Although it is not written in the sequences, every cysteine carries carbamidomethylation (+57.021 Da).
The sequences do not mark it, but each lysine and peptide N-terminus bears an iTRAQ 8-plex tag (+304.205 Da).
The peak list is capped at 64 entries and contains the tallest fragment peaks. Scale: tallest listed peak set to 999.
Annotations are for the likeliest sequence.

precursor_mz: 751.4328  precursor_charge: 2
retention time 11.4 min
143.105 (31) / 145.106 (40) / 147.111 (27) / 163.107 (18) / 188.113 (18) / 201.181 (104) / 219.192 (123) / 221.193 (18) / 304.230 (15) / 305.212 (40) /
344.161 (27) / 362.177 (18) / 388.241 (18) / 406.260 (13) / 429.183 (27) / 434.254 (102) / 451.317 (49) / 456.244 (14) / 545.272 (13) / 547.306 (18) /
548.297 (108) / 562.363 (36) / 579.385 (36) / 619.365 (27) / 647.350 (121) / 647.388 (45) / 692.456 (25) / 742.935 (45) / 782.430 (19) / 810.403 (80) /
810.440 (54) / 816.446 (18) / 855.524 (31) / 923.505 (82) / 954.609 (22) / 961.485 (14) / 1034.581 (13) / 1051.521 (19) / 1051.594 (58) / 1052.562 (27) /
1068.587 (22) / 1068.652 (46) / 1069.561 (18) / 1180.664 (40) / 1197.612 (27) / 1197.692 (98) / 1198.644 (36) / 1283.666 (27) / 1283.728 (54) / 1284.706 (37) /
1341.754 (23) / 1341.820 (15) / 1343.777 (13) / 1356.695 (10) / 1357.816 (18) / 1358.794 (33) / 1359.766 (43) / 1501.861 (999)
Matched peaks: 548.297 b2, 434.254 b1, 923.505 b5, 1051.594 y6-NH3, 810.440 b4, 451.317 y1, 1068.652 y6, 742.935 precursor-NH3^2+, 305.212 intact tag, 579.385 y2, 855.524 y4, 619.365 a3, 692.456 y3, 954.609 y5, 782.430 a4, 406.260 a1
Candidate sequences:
#1 ENVYIQK [98%]
Precursor mass error: -16.7 ppm
Explained intensity: 24%
Cleavages seen: 6 of 6

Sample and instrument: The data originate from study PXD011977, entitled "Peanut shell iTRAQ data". The biological material was derived from Arachis hypogaea. Sample details: run type: fraction series; material: shell; extract: high-pH reversed-phase peptide fraction; itraq channels: mixed treatment conditions. The protease here was trypsin. These spectra were measured on TripleTOF 5600.